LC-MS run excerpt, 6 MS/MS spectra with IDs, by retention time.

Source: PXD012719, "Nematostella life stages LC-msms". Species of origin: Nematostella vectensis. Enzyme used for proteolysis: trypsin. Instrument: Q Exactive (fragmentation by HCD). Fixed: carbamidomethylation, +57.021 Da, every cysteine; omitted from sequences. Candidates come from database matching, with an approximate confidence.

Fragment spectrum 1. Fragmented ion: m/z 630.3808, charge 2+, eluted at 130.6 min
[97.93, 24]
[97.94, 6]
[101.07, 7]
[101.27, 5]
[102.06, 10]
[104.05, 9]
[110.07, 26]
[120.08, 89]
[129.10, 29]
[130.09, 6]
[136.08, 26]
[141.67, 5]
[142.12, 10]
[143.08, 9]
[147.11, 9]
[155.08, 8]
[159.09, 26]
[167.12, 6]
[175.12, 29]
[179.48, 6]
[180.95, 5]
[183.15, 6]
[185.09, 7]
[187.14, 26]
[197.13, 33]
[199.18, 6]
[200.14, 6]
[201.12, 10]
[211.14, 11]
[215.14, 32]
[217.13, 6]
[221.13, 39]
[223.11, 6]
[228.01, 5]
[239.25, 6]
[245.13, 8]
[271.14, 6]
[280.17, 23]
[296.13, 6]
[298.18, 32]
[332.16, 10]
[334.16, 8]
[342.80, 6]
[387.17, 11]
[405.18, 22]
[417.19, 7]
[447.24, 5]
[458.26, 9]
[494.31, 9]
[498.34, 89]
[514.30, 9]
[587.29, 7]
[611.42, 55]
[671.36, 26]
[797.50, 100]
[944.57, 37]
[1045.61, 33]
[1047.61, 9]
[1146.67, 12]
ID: ITTFWLPLIR
Match probability: 99%
Next best: none in contention
Fragment ions:
| m/z | ion |
|---|---|
| 120.08 | imm(F) |
| 159.09 | imm(W) |
| 175.12 | y1 |
| 183.15 | internal LP-28 |
| 187.14 | a2 |
| 197.13 | b2-18 |
| 211.14 | internal LP |
| 215.14 | b2 |
| 298.18 | b3-18 |
| 334.16 | internal FW |
| 447.24 | internal FWL |
| 498.34 | y4 |
| 514.30 | y8-18^2+ |
| 611.42 | y5 |
| 797.50 | y6 |
| 944.57 | y7 |
| 1045.61 | y8 |
| 1146.67 | y9 |

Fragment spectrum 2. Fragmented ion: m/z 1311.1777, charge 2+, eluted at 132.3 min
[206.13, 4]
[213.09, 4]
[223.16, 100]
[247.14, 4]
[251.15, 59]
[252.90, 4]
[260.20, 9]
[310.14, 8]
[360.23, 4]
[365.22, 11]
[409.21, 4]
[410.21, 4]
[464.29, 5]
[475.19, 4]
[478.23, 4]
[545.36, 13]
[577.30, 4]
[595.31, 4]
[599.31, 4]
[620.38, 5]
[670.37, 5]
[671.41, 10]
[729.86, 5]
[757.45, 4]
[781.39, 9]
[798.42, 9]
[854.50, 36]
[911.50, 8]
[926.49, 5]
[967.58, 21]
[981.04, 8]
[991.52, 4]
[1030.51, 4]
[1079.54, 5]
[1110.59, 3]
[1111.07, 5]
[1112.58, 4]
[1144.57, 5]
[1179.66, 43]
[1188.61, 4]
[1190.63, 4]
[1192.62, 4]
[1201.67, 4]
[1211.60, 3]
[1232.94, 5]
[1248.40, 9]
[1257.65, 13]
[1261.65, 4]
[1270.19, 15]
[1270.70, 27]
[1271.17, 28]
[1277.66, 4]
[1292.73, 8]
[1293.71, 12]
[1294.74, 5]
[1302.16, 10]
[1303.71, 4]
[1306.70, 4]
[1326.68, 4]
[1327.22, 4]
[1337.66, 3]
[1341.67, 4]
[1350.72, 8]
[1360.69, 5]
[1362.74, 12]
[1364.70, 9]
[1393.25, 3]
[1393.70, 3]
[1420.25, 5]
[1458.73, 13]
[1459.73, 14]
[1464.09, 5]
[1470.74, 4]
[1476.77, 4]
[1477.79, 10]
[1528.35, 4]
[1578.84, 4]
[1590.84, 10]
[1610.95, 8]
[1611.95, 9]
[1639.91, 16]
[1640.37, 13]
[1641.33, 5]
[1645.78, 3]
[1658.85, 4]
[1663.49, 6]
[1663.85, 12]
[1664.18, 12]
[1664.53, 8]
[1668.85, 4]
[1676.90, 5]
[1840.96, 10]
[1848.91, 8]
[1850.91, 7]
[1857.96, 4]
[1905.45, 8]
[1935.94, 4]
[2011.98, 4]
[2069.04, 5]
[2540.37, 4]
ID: VTSLGDAHSYLLSTAENELGVVFAK
Match probability: 90%
Next best: none in contention
Fragment ions:
| m/z | ion |
|---|---|
| 365.22 | y3 |
| 464.29 | y4 |
| 620.38 | y6 |
| 781.39 | b8 |
| 1079.54 | b21^2+ |
| 1111.07 | y21^2+ |
| 1144.57 | b11 |
| 1257.65 | b12 |
| 1261.65 | y24^2+ |
| 1277.66 | y12 |
| 1302.16 | precursor-18^2+ |
| 1326.68 | b13-18 |
| 1364.70 | y13 |
| 1477.79 | y14 |
| 1645.78 | b16 |
| 1840.96 | y17 |

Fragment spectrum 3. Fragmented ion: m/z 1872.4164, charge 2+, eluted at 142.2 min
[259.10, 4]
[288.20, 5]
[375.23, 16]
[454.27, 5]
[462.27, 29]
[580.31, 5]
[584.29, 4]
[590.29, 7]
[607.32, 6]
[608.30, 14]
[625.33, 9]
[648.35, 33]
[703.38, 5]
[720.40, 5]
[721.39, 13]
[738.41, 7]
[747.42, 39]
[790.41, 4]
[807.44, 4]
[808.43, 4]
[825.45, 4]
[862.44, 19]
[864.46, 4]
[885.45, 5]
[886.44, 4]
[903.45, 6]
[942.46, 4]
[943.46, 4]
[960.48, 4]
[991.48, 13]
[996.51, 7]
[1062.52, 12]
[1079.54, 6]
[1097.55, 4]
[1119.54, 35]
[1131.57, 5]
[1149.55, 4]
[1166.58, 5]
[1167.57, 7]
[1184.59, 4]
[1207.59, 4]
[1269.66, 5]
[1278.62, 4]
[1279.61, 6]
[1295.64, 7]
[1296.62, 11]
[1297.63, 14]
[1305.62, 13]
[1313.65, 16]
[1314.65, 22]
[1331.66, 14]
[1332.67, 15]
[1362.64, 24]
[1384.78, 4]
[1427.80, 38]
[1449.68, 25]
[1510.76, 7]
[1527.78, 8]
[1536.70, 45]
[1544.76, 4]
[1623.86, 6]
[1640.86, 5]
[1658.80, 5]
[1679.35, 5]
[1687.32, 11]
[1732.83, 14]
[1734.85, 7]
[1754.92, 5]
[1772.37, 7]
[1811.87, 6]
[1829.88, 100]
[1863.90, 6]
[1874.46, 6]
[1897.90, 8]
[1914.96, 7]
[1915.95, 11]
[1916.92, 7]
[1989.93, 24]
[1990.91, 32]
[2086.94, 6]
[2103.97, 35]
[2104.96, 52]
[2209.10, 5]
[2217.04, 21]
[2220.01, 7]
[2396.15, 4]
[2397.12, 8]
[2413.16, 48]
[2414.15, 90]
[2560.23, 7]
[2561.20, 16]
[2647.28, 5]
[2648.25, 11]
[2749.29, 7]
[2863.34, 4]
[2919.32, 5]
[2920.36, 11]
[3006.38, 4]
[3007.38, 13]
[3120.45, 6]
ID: SNGLGPVLSGNTSFPVINCPPVSSGWGAEDVWSSLR
Match probability: 99%
Next best: none in contention
Fragment ions:
| m/z | ion |
|---|---|
| 259.10 | b3 |
| 288.20 | y2 |
| 375.23 | y3 |
| 454.27 | internal PVLSG |
| 462.27 | y4 |
| 584.29 | internal PVINC |
| 607.32 | b7-18 |
| 608.30 | b7-17 |
| 625.33 | b7 |
| 648.35 | y5 |
| 720.40 | b8-18 |
| 721.39 | b8-17 |
| 738.41 | b8 |
| 747.42 | y6 |
| 807.44 | b9-18 |
| 808.43 | b9-17 |
| 825.45 | b9 |
| 862.44 | y7 |
| 864.46 | b10-18 |
| 991.48 | y8 |
| 996.51 | b11 |
| 1062.52 | y9 |
| 1079.54 | b12-18 |
| 1097.55 | b12 |
| 1119.54 | y10 |
| 1149.55 | y21-18^2+ |
| 1166.58 | b13-18 |
| 1167.57 | b13-17 |
| 1184.59 | b13 |
| 1305.62 | y11 |
| 1313.65 | b14-18 |
| 1314.65 | b14-17 |
| 1331.66 | b14 |
| 1332.67 | b14 iso1 |
| 1362.64 | y12 |
| 1449.68 | y13 |
| 1510.76 | b16-17 |
| 1527.78 | b16 |
| 1536.70 | y14 |
| 1640.86 | b17 |
| 1732.83 | y16 |
| 1734.85 | y33-17^2+ |
| 1754.92 | b18 |
| 1811.87 | y17-18 |
| 1829.88 | y17 |
| 1863.90 | precursor-17^2+ |
| 1897.90 | b19-17 |
| 1914.96 | b19 |
| 1915.95 | b19 iso1 |
| 1989.93 | y18 |
| 1990.91 | y18 iso1 |
| 2086.94 | y19-17 |
| 2103.97 | y19 |
| 2104.96 | y19 iso1 |
| 2217.04 | y20 |
| 2396.15 | y22-17 |
| 2413.16 | y22 |
| 2414.15 | y22 iso1 |
| 2560.23 | y23 |
| 2647.28 | y24 |
| 3006.38 | y28 |
| 3007.38 | y28 iso1 |

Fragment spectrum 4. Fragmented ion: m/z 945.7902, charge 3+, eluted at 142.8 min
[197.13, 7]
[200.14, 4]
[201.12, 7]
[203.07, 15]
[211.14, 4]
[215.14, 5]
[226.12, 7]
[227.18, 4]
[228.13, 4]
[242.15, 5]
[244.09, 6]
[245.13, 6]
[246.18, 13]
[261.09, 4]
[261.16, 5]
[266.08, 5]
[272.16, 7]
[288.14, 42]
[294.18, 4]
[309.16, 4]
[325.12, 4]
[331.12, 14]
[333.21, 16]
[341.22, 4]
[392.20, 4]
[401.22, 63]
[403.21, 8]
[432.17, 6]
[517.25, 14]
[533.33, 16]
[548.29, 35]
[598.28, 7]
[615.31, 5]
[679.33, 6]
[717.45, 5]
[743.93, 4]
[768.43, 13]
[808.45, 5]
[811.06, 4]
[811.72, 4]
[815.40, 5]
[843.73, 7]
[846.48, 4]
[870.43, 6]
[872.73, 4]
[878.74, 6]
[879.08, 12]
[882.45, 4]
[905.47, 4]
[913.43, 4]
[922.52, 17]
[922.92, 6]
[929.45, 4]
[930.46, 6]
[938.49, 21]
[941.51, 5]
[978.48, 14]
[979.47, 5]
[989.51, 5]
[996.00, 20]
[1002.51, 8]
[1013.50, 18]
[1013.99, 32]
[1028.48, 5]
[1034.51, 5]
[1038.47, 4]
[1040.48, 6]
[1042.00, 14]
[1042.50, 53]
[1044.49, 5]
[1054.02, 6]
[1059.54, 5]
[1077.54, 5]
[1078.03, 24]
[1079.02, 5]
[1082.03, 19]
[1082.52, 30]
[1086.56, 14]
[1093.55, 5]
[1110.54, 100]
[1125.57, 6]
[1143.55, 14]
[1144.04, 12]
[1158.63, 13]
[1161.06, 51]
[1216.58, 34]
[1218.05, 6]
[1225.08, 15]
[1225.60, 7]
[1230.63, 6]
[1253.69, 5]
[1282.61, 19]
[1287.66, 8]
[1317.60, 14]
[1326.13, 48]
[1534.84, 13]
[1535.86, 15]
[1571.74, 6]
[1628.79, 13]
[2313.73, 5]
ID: AISDQTGGDDMEELERELEALSLSVK
Match probability: 99%
Next best: none in contention
Fragment ions:
| m/z | ion |
|---|---|
| 215.14 | y4-17^2+ |
| 246.18 | y2 |
| 272.16 | b3 |
| 331.12 | internal SDQ |
| 333.21 | y3 |
| 432.17 | internal SDQT |
| 533.33 | y5 |
| 598.28 | b6-18 |
| 717.45 | y7 |
| 743.93 | y13^2+ |
| 808.45 | y14^2+ |
| 846.48 | y8 |
| 938.49 | y16^2+ |
| 996.00 | y17^2+ |
| 1082.03 | y19^2+ |
| 1110.54 | y20^2+ |
| 1161.06 | y21^2+ |
| 1216.58 | y22-17^2+ |
| 1225.08 | y22^2+ |
| 1282.61 | y23^2+ |
| 1317.60 | y24-17^2+ |
| 1326.13 | y24^2+ |

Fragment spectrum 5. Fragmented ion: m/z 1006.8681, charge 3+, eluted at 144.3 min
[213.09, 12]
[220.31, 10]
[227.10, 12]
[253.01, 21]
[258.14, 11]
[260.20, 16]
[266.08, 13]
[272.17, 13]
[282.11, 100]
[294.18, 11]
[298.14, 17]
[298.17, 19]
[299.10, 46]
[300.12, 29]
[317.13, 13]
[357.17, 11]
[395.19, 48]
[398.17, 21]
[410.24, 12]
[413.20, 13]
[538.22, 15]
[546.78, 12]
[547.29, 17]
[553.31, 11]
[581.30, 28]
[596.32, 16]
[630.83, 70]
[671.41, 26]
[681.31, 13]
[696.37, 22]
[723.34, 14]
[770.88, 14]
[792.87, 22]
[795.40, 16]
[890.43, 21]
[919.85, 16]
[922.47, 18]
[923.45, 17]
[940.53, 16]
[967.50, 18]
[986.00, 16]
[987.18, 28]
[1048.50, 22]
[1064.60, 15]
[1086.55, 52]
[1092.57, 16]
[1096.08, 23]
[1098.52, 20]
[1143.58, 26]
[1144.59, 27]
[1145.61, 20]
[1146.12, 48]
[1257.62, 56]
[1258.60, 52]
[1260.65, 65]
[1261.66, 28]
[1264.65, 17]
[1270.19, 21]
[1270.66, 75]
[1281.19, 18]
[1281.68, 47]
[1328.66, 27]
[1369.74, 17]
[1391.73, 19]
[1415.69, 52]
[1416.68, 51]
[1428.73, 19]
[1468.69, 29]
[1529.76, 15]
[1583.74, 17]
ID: SDLLHDLQGISVIVLSANGPVFSSGHDLK
Match probability: 90%
Next best: none in contention
Fragment ions:
| m/z | ion |
|---|---|
| 258.14 | internal GIS |
| 260.20 | y2 |
| 298.14 | b3-18 |
| 357.17 | internal DLQ |
| 546.78 | b10^2+ |
| 581.30 | b11-18^2+ |
| 630.83 | b12-18^2+ |
| 681.31 | b6 |
| 696.37 | b13^2+ |
| 890.43 | y8 |
| 922.47 | b8 |
| 1086.55 | y10 |
| 1092.57 | b10 |
| 1143.58 | y11 |
| 1257.62 | y12 |
| 1260.65 | b12-18 |
| 1261.66 | b12-17 |
| 1328.66 | y13 |
| 1391.73 | b13 |
| 1415.69 | y14 |

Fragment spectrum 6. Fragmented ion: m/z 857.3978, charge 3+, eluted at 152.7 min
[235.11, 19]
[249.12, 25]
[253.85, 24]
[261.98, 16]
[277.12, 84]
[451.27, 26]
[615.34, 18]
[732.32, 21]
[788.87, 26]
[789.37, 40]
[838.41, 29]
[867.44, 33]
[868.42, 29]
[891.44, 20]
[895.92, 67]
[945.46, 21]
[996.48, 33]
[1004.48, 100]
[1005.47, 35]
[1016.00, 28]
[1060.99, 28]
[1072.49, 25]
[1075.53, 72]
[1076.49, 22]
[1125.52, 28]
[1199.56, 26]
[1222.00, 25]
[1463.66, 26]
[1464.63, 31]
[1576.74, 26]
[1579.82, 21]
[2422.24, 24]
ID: SSFEETVDVLMDAAAHAETDYLR
Match probability: 90%
Next best: none in contention
Fragment ions:
| m/z | ion |
|---|---|
| 235.11 | internal SF |
| 249.12 | internal FE-28 |
| 277.12 | internal FE |
| 451.27 | y3 |
| 732.32 | y13^2+ |
| 788.87 | y14^2+ |
| 789.37 | y14^2+ iso1 |
| 838.41 | y15^2+ |
| 867.44 | y7 |
| 895.92 | y16^2+ |
| 945.46 | y17^2+ |
| 1004.48 | y8 |
| 1075.53 | y9 |
| 1199.56 | y11-18 |
| 1463.66 | y13 |
| 1576.74 | y14 |